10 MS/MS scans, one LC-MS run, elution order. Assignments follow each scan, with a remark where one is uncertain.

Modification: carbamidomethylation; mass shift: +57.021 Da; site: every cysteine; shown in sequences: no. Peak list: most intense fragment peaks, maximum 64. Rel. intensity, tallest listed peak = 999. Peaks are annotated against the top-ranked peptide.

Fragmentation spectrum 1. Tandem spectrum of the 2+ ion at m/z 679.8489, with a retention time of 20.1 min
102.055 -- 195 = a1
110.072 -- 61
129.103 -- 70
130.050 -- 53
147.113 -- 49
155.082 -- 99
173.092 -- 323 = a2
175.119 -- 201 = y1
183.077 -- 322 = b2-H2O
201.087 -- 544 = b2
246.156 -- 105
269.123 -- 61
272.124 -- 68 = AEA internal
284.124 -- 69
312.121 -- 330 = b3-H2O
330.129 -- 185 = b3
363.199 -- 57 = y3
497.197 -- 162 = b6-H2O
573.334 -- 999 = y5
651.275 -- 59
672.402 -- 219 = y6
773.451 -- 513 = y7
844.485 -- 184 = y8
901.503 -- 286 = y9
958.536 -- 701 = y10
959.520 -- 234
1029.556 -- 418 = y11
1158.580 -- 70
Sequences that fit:
  EAEAGGATVPISTR	very high, 99%
Error: -0.4 ppm; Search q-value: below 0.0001; Organism: Myxococcus xanthus; Residues whose order the peaks leave open: E1-A2, P10-I11, S12-T13

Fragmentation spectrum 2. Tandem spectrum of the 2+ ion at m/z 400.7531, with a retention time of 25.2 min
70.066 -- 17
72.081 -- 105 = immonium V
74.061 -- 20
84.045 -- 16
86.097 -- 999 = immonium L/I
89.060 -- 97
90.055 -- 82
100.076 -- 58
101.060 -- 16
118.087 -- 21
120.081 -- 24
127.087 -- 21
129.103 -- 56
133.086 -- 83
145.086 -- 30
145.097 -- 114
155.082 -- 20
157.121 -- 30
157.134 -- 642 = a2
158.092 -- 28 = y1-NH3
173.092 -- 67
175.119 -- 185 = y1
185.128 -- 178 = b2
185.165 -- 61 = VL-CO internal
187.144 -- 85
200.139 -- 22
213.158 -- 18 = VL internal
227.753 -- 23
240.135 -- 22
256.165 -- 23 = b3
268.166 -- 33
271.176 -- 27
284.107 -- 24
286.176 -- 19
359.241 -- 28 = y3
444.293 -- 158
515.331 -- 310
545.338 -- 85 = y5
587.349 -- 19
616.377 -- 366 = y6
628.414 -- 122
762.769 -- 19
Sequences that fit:
  AIASVLAR	moderate, 70%
  ALASVLAR	very low, 15%
  another sequence or form	very low, 15%
Leucine and isoleucine cannot be told apart here.

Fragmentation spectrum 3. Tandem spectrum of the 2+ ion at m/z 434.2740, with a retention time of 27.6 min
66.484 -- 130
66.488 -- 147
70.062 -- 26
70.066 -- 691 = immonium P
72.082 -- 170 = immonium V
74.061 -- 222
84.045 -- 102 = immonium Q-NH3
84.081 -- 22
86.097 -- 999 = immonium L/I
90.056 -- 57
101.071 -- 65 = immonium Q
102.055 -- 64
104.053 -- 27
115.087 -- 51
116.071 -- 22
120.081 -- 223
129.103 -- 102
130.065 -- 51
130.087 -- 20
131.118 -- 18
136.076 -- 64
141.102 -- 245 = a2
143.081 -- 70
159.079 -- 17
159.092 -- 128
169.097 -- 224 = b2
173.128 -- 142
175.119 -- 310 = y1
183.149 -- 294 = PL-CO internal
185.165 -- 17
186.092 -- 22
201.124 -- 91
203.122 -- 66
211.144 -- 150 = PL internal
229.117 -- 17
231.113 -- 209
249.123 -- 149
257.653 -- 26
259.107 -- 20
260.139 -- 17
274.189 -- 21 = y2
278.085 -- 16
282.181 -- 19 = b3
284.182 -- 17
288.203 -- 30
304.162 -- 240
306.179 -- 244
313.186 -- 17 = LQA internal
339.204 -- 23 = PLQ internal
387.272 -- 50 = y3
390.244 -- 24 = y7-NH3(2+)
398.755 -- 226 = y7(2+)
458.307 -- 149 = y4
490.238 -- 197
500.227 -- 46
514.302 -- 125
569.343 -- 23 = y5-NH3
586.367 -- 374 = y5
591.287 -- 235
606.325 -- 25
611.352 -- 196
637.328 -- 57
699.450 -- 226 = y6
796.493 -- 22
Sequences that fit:
  APLQAIVR	very high, 99%
Error: -0.4 ppm; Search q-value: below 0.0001; Organism: Myxococcus xanthus; Residues whose order the peaks leave open: none

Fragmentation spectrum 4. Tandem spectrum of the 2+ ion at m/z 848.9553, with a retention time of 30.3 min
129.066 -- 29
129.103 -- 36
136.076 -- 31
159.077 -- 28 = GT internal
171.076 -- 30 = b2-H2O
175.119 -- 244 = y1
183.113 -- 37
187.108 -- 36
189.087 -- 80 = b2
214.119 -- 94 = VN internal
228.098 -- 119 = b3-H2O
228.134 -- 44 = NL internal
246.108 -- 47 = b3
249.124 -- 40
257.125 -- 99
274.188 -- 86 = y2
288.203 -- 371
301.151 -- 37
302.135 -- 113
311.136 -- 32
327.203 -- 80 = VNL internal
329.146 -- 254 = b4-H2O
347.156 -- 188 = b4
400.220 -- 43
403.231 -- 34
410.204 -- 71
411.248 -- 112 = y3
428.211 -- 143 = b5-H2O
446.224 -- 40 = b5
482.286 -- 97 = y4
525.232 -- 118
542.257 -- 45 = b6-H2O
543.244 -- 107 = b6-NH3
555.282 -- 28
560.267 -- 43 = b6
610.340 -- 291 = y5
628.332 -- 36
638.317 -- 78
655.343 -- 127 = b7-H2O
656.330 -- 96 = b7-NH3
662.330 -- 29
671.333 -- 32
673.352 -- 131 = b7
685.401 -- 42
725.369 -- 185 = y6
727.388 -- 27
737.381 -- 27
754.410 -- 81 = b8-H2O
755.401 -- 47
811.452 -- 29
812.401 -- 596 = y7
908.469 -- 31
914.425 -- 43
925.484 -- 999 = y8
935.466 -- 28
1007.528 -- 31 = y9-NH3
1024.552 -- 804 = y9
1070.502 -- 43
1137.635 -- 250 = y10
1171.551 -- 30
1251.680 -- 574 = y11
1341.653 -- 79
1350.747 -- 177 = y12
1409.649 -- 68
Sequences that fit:
  TSGTVNLVLSDQAHVR	very high, 99%
Error: +3.3 ppm; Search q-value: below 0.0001; Organism: Myxococcus xanthus; Residues whose order the peaks leave open: T1-S2

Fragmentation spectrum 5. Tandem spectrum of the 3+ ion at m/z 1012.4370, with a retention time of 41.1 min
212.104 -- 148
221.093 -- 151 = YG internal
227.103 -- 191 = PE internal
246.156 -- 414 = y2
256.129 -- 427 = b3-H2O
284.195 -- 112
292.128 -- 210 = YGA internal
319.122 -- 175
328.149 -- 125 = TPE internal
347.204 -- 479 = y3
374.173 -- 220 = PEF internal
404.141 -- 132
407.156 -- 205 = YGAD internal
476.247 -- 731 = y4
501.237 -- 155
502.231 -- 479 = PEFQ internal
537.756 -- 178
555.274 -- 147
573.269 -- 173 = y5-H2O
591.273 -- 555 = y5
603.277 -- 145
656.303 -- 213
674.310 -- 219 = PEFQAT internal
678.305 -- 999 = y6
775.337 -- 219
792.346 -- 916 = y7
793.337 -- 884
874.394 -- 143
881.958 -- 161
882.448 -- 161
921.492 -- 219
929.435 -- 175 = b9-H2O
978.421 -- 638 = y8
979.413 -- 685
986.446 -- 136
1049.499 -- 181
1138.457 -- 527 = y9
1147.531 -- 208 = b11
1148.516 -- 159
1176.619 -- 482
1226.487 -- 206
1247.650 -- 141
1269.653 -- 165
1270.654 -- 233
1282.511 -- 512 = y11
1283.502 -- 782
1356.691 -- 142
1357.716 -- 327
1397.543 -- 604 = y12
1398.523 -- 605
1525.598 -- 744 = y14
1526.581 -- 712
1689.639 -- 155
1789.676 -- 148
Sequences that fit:
  ATTPEFQATAEVTYGADGSCWNSDETAR	high, 90%
Error: +0.2 ppm; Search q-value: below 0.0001; Organism: Myxococcus xanthus; Residues whose order the peaks leave open: A1-E11, V12-Y14, G15-A16, G18-S19, A27-R28

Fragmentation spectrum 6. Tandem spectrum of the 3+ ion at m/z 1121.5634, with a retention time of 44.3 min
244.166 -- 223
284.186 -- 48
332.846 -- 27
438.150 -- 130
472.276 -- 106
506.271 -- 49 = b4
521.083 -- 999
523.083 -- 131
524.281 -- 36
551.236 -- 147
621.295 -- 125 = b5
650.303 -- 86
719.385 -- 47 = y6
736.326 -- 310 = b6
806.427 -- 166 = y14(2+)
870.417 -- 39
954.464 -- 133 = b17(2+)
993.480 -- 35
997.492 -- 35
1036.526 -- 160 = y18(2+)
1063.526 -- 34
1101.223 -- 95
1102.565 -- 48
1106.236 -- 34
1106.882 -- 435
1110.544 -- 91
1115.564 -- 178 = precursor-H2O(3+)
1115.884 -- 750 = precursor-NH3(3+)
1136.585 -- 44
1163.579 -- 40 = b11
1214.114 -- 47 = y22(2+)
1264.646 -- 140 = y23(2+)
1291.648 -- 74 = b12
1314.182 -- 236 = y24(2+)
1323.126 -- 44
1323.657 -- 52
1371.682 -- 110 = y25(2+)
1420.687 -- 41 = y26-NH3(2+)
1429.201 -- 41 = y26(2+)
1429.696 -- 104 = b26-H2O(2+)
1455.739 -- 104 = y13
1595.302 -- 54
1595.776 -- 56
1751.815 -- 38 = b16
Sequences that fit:
  TTFRDDVTGVAQPSFERPHALGFNTMLQAR	high, 90%
Error: +1.7 ppm; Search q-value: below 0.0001; Organism: Myxococcus xanthus; Residues whose order the peaks leave open: T1-R4, G9-A11, P13-E16, P18-N24, T25-R30

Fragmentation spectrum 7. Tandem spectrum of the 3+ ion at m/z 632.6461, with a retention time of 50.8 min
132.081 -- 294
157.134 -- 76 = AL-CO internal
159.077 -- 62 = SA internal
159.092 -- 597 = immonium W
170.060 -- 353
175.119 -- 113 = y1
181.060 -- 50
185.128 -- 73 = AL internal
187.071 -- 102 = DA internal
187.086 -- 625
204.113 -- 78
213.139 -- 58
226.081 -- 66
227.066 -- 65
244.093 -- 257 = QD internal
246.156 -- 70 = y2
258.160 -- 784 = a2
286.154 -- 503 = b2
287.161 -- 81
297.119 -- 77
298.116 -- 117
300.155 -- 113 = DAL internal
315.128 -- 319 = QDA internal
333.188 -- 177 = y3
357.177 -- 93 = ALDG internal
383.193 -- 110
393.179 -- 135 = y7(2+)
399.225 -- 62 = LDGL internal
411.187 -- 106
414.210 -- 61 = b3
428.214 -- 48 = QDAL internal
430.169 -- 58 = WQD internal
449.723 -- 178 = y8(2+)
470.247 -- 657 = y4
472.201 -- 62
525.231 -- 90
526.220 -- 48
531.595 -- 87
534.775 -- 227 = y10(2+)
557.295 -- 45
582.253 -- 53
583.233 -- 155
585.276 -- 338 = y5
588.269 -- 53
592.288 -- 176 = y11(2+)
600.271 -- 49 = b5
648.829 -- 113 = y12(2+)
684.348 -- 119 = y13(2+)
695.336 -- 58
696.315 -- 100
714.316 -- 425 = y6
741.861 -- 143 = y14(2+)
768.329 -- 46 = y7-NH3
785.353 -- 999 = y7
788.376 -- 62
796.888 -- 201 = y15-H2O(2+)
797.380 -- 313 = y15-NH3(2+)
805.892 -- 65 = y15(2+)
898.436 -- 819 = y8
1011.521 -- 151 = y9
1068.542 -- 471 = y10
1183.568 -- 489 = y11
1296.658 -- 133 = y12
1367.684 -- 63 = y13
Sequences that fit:
  VWQDALDGLLAEDHSAR	very high, 99%
Error: -0.5 ppm; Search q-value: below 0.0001; Organism: Myxococcus xanthus; Residues whose order the peaks leave open: V1-W2

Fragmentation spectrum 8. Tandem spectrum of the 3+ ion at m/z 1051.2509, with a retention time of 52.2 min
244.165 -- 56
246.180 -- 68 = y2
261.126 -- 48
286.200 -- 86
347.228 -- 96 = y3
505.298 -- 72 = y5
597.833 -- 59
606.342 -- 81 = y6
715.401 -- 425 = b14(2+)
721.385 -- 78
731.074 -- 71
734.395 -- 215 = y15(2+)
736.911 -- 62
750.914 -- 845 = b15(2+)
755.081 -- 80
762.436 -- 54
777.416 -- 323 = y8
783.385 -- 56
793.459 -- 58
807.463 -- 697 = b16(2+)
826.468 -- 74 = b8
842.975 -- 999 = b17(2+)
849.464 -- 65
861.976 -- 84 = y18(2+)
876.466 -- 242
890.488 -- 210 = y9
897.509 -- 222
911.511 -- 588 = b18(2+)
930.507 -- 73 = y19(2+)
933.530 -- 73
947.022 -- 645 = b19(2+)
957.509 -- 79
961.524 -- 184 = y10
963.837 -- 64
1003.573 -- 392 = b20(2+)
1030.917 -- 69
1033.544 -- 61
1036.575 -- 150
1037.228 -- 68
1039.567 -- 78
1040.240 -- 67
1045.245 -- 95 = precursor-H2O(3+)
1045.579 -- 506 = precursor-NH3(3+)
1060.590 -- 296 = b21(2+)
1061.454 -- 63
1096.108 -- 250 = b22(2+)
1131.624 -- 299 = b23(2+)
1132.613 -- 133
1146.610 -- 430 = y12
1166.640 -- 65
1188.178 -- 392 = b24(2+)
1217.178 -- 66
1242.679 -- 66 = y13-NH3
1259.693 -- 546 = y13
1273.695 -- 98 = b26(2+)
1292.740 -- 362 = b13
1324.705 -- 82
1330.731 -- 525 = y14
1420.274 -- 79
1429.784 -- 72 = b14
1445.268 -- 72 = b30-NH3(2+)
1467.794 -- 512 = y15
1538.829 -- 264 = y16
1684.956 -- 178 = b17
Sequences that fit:
  TLVVAGERQPAAVHALAHAINAALGNTGTTVK	very high, 99%
Error: +1.5 ppm; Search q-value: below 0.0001; Organism: Myxococcus xanthus; Residues whose order the peaks leave open: T1-R8, Q9-V13, G25-N26, G28-T29, V31-K32

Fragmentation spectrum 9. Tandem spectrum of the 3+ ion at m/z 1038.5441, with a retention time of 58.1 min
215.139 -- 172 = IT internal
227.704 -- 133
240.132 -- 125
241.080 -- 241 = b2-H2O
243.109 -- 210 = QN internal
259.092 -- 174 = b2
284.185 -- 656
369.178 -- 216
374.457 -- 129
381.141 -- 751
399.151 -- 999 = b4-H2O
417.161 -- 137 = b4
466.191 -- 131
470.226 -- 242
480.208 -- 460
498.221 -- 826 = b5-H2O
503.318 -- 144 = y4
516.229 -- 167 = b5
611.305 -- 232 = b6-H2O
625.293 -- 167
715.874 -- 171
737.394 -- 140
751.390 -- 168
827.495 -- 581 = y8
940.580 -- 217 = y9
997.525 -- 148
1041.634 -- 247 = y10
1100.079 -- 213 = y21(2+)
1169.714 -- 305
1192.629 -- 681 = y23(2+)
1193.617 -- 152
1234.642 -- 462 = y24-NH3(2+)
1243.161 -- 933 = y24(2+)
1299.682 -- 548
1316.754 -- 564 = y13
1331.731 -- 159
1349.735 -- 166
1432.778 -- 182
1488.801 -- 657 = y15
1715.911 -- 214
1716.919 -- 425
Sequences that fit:
  EEGTVITGQNQLQNLGDFGATLGGPILKDK	high, 90%
Error: +2.1 ppm; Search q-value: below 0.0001; Organism: Myxococcus xanthus; Residues whose order the peaks leave open: G3-T4, G8-Q9, N10-L15, G16-D17, F18-A20, G23-I26, L27-K30

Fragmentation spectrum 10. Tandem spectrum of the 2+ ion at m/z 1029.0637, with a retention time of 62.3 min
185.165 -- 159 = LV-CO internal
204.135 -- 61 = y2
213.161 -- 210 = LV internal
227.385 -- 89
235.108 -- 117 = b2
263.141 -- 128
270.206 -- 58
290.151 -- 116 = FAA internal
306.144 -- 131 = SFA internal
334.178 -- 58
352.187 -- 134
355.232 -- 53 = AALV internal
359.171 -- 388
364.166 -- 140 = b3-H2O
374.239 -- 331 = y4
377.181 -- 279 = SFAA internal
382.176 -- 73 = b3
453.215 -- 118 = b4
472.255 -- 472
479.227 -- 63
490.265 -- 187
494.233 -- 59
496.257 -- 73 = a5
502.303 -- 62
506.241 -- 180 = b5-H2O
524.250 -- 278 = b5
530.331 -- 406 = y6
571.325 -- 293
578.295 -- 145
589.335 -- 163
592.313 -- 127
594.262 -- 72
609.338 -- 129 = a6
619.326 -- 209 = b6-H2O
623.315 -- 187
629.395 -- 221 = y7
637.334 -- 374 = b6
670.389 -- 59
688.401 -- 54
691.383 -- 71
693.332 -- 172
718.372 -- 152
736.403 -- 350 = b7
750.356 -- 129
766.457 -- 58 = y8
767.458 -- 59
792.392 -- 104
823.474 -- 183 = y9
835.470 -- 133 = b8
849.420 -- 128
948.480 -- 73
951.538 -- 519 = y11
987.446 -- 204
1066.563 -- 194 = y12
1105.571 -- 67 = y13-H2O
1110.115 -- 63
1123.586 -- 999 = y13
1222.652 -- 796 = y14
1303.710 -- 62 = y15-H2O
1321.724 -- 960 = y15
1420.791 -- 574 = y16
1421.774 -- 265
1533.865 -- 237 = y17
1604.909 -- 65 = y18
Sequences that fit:
  FSFAALVVVGDGAGHVGVGLGK	very high, 99%
Error: +1.1 ppm; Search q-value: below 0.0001; Organism: Myxococcus xanthus; Residues whose order the peaks leave open: F1-S2, G12-A13, G17-V18, G19-L20, G21-K22

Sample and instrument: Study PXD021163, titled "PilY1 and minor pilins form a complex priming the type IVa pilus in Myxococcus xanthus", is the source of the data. The origin of the sample is Myxococcus xanthus DK 1622. The sample: strain: DK1622 derivative. Enzymatic digestion was performed using trypsin. Mass spectrometer: Q Exactive.